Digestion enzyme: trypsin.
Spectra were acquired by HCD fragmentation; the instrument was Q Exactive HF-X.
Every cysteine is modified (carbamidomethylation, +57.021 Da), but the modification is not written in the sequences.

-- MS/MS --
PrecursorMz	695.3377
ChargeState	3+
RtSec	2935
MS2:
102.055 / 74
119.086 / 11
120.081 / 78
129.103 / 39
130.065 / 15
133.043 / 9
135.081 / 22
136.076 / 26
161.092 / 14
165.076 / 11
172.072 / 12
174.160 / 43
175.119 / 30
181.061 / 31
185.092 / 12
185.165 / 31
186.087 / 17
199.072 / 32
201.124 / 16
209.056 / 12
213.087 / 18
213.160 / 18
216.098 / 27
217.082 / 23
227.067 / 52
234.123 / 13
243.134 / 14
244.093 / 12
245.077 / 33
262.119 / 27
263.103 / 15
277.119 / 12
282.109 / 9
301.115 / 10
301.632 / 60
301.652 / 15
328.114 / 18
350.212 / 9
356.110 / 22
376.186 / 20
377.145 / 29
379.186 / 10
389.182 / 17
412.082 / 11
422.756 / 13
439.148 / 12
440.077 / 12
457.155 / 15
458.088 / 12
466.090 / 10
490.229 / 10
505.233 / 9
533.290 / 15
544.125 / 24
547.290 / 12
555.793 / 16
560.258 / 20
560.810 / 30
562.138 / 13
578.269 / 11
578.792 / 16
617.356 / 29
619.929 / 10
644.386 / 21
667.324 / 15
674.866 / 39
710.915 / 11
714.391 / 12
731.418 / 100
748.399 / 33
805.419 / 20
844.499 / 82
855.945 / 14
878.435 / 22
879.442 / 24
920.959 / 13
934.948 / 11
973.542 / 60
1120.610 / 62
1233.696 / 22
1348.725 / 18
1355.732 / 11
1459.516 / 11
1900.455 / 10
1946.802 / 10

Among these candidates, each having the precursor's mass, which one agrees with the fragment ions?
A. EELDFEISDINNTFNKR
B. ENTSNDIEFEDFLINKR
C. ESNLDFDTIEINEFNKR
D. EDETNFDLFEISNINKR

Selected: D, EDETNFDLFEISNINKR.

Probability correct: 99%
Assigned peaks:
a1: 102.055
imm(F): 120.081
y1: 175.119
internal-IS: 201.124
internal-TN: 216.098
a2: 217.082
b2-H2O: 227.067
internal-NF-CO: 234.123
internal-EI: 243.134
b2: 245.077
internal-NF: 262.119
internal-FD: 263.103
internal-FE: 277.119
b3-H2O: 356.110
internal-FDL: 376.186
internal-NFD: 377.145
y7++: 422.756
b4-H2O: 457.155
internal-NFDL: 490.229
internal-DLFE: 505.233
y9++: 560.810
y10++: 617.356
y5: 644.386
y11++: 674.866
y6-NH3: 714.391
y6: 731.418
y12++: 748.399
y13++: 805.419
y7: 844.499
y14++: 855.945
y8: 973.542
y9: 1120.610
y10: 1233.696
y11: 1348.725